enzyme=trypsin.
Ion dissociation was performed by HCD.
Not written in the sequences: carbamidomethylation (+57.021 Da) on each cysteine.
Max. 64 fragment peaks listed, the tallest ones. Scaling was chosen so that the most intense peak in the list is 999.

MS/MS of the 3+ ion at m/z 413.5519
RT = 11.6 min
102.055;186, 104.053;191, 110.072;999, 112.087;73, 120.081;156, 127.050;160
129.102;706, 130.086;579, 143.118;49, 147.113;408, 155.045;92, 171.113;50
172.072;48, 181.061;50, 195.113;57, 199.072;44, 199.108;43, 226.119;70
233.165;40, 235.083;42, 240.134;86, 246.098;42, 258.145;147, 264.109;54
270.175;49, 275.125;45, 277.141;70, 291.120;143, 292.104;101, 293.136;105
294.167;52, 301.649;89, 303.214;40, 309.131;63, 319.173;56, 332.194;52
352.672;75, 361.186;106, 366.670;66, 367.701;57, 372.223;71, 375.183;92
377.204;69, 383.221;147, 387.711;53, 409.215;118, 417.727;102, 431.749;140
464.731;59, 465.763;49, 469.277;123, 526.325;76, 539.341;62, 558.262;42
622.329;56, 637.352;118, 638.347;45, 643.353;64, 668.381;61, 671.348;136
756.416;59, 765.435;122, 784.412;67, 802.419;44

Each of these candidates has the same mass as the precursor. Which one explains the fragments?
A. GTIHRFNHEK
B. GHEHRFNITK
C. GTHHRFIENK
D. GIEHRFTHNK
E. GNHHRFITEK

E: GNHHRFITEK. Matched b and y ion counts: 2 for A, 1 for B, 1 for C, 3 for D and 8 for E.

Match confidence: 99%
Fragment matches: H immonium = 110.072, y1-H2O = 129.102, y1-NH3 = 130.086, y1 = 147.113, E immonium = 102.055, F immonium = 120.081, y2-H2O = 258.145, b3-H2O = 291.120, y5 = 637.352, b5-NH3 2+ = 293.136, b3-NH3 = 292.104, b2-NH3 = 155.045, b6 2+ = 375.183, b5 2+ = 301.649, R-NH3 immonium = 112.087, y3 = 377.204, b6-NH3 2+ = 366.670, b3 = 309.131, internal-HR = 294.167, y7 2+ = 465.763, b2 = 172.072, internal-HH = 275.125